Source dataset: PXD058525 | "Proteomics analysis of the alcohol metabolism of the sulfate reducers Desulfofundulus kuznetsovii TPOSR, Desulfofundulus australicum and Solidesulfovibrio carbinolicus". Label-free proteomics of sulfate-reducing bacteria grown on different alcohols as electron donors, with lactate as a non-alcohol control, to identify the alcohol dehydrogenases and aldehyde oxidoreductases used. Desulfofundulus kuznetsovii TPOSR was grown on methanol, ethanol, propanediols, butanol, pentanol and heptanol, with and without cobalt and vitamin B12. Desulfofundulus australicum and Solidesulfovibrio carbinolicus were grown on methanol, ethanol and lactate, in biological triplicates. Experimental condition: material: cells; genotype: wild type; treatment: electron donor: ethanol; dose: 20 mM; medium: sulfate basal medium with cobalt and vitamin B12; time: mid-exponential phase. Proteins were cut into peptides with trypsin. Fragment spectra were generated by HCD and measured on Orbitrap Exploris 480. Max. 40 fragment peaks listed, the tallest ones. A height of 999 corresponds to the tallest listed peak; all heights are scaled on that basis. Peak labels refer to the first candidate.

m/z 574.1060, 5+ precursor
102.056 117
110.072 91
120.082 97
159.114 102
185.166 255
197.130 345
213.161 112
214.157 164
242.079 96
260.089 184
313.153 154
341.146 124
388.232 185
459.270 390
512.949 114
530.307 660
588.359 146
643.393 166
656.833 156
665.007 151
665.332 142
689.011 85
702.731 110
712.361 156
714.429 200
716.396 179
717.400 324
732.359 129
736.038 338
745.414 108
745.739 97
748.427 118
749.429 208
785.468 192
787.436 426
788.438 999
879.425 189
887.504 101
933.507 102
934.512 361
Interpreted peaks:
388.232  y3+ +NVR
459.270  y4+ +A
530.307  y5+ +A
643.393  y6+ +I
714.429  y7+ +A
785.468  y8+ +A
512.949  y15+++
745.414  y21+++
656.833  b11-H2O++
214.157  a2+
102.056  imm. E
110.072  imm. H
120.082  imm. F
Assignment: QIEDFELARLDTKEGQHAAAIAANVR (prob. 0.90)
PTMs: none
Calculated monoisotopic mass: 2865.4733 Da
Precursor mass error: +7.1 ppm
Source protein: DNA-directed RNA polymerase subunit beta (rpoB, A0A4P6HLU9)
Residues: 947-972
Order taken from the database: Q1-F5, E6-D11, T12-A18, N24-R26